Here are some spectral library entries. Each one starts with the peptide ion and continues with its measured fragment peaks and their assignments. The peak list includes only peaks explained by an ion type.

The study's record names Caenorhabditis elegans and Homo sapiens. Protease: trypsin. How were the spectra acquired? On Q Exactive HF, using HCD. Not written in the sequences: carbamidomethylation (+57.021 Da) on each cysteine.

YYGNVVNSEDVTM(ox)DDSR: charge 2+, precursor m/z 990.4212
136.08	88	imm Y
172.07	30	internal GN
175.12	34	y(1)
262.15	100	y(2)
271.14	58	internal GNV
299.14	96	a(2)
327.13	39	b(2)
335.13	31	internal YGN
377.18	25	y(3)
384.15	20	b(3)
434.20	31	internal YGNV
498.20	29	b(4)
580.24	25	b(5)-NH3
597.27	25	b(5)
740.29	26	y(6)
839.35	15	y(7)
954.38	20	y(8)
1083.43	23	y(9)
1106.46	20	y(10)-CH4SO
1170.45	32	y(10)
1220.51	59	y(11)-CH4SO
1284.50	58	y(11)
1319.57	64	y(12)-CH4SO
Match probability: 99%

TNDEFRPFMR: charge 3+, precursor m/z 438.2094
102.06	30	imm E
104.05	10	imm M
112.09	14	imm R-NH3
120.08	82	imm F
158.09	16	y(1)-NH3
175.12	100	y(1)
427.23	26	y(6)²⁺
491.75	23	y(7)²⁺
549.26	25	y(8)²⁺
550.28	24	y(4)
597.77	25	y(9)-NH3²⁺
606.28	27	y(9)²⁺
Match probability: 99%

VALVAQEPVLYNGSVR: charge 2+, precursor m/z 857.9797
136.08	9	imm Y
143.12	9	a(2)
158.09	4	y(1)-NH3
171.11	48	b(2)
175.12	17	y(1)
185.13	9	internal AL
185.16	26	internal LV-CO
197.13	7	internal PV
200.10	11	internal AQ
213.16	13	internal LV
258.11	8	internal QE
284.20	74	b(3)
299.17	10	internal VAQ
310.21	7	internal PVL
329.15	8	internal AQE
355.16	4	internal QEP
355.23	16	internal ALVA
355.27	9	a(4)
383.27	11	b(4)
418.24	4	y(4)
428.21	4	internal VAQE
454.30	5	b(5)
532.29	8	y(5)
695.35	12	y(6)
808.43	10	y(7)
1004.55	100	y(9)
1133.60	28	y(10)
1244.62	8	y(11)-NH3
1261.65	27	y(11)
1315.67	5	y(12)-NH3
1332.69	48	y(12)
1431.76	9	y(13)
Match probability: 99%